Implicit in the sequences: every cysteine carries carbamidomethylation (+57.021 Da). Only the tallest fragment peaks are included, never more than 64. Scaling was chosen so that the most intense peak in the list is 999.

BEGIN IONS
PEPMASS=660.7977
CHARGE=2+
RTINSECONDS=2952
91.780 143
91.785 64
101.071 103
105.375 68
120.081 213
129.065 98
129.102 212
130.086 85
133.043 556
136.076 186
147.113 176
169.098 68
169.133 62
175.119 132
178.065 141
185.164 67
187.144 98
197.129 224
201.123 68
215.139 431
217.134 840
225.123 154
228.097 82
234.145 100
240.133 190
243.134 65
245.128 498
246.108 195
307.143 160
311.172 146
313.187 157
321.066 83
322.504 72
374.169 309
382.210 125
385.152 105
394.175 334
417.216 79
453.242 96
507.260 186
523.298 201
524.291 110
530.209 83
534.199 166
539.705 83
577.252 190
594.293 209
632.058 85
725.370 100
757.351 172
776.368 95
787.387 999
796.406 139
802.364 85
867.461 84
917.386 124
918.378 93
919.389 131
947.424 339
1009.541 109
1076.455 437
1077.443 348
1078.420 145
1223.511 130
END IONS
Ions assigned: 175.119 -> y1 | 417.216 -> y3 | 577.252 -> y4 | 787.387 -> y6 | 947.424 -> y7 | 1076.455 -> y8 | 1223.511 -> y9 | 245.128 -> b2 | 374.169 -> b3 | 534.199 -> b4 | 217.134 -> a2 | 101.071 -> Imm-Q | 120.081 -> Imm-F | 133.043 -> Imm-C(cam)
Top hit: PFECPICNQR
Certainty: very strong
Mods: only the fixed ones | Theoretical neutral mass: 1319.5751 Da | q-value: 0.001 | From protein: Vascular endothelial zinc finger 1 (Vezf1, Q9Z162) | Species: Mus musculus | Measured neutral mass: 1319.581 Da | Stretches of unproven order: P5-I6, N8-Q9

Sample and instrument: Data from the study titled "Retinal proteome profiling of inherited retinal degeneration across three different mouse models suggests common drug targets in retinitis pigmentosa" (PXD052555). The sample analysed here came from Mus musculus. Retinal proteomes of inherited retinal degeneration mouse models were compared with age- and sex-matched wild-type mice to find shared disease pathways and possible drug targets in retinitis pigmentosa. This set holds the rd10 cohort reared in darkness to postnatal day 28, then moved to cyclic light and sampled at postnatal day 38, with 6 rd10 and 6 wild-type retinas analysed by data-dependent acquisition. Cleaved with trypsin. Spectra were acquired by HCD fragmentation; the instrument was Q Exactive.